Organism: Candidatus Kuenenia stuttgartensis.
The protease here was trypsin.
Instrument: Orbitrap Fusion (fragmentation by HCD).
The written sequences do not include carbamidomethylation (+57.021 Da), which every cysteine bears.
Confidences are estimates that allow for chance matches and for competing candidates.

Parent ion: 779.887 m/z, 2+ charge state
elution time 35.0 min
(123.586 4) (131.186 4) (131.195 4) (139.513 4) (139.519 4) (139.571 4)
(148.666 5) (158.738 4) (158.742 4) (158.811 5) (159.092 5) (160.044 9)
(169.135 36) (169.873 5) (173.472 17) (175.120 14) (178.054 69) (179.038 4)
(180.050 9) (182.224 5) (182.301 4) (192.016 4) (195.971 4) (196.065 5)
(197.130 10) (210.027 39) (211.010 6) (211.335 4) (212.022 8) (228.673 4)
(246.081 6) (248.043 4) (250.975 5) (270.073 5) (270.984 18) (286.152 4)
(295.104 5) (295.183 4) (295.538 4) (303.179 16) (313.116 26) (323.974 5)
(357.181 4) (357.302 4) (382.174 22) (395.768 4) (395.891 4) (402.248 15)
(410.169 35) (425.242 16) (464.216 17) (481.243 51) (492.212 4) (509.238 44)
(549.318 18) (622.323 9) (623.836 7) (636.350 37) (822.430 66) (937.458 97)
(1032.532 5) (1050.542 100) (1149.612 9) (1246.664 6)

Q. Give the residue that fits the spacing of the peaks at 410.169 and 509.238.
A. The gap comes to 99.069. The residue that fits is valine (V), residue mass 99.068.

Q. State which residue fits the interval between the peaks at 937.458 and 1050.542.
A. A gap of 113.084 fits leucine or isoleucine (L/I), residue mass 113.084.

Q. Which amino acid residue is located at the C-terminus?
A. R, arginine.

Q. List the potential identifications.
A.
1. [Gln->pyro-Glu]-QSNPVLDWSFVQR | confident

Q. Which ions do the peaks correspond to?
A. imm(W) = 159.092; int. PV-CO = 169.135; y(1) = 175.120; int. PV = 197.130; y(2)-NH3 = 286.152; b(3)-H2O = 295.104; y(2) = 303.179; b(3) = 313.116; a(4) = 382.174; y(3) = 402.248; b(4) = 410.169; int. PVLD = 425.242; a(5) = 481.243; b(5)-NH3 = 492.212; b(5) = 509.238; y(4) = 549.318; b(6) = 622.323; y(10)^2 = 623.836; y(5) = 636.350; y(6) = 822.430; y(7) = 937.458; y(8)-H2O = 1032.532; y(8) = 1050.542; y(9) = 1149.612; y(10) = 1246.664

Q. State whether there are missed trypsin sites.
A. There are none.

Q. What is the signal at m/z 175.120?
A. The signal at m/z 175.120 corresponds to y(1), namely the last residue (R), charge 1+.

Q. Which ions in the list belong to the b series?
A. b3, b4, b5 and b6.

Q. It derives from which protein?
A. Asl1-like glycosyl hydrolase catalytic domain-containing protein (KsCSTR_38890, Q1PUP1, Kuenenia stuttgartiensis), residues 91 to 103; the same sequence is also encoded elsewhere (other genes: 1).